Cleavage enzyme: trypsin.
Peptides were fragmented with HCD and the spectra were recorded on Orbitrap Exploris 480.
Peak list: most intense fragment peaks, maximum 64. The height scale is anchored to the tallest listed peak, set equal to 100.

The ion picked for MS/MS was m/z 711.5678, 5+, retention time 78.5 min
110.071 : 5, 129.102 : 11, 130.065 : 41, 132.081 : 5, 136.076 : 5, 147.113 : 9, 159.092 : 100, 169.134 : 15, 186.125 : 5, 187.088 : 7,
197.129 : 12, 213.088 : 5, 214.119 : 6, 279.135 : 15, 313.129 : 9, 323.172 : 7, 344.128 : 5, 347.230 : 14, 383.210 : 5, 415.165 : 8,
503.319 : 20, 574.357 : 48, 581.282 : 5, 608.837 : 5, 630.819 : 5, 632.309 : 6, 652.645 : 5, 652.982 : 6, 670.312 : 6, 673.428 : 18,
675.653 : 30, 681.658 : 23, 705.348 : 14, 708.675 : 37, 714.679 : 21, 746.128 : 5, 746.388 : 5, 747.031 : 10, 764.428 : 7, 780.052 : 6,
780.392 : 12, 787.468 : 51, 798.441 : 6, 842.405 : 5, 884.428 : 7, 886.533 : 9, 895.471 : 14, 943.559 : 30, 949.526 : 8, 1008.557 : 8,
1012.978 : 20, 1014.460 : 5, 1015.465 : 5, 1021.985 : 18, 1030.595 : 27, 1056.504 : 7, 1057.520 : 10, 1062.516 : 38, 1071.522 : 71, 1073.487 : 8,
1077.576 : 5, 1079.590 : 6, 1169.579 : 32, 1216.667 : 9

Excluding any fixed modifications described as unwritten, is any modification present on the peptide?
The answer is no.

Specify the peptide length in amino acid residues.
35 residues.

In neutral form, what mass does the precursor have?
M = (m/z − 1.00728) × 5 = 3552.803 Da.

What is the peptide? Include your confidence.
LGVHALSCHGWVLGEHGDSSVPVWSGVNVAGVSLK
Assignment confidence: 99%

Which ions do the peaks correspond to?
147.113 (y1), 347.230 (y3), 503.319 (y5), 574.357 (y6), 673.428 (y7), 787.468 (y8), 886.533 (y9), 943.559 (y10), 1030.595 (y11), 1216.667 (y12), 608.837 (y12++), 581.282 (b11++), 630.819 (b12++), 780.392 (b15++), 652.645 (b19+++), 1021.985 (b20++), 681.658 (b20+++), 1071.522 (b21++), 714.679 (b21+++), 747.031 (b22+++), 1169.579 (b23++), 780.052 (b23+++), 129.102 (y1-H2O), 1012.978 (b20-H2O++), 1062.516 (b21-H2O++), 169.134 (int VP-CO), 186.125 (int VN-CO), 197.129 (int VP), 214.119 (int VN), 383.210 (int PVW), 110.071 (H immonium), 159.092 (W immonium), 652.982 (b19+++ isotope)

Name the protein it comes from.
L-lactate dehydrogenase A chain (Ldha, P06151), residues 178 to 212.

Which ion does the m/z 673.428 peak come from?
Ion: y7. m/z: 673.428. Corresponds to the last 7 residues (VAGVSLK), charge 1+.

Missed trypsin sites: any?
No site was missed.

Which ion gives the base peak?
The ion W immonium accounts for m/z 159.092: the immonium ion of tryptophan.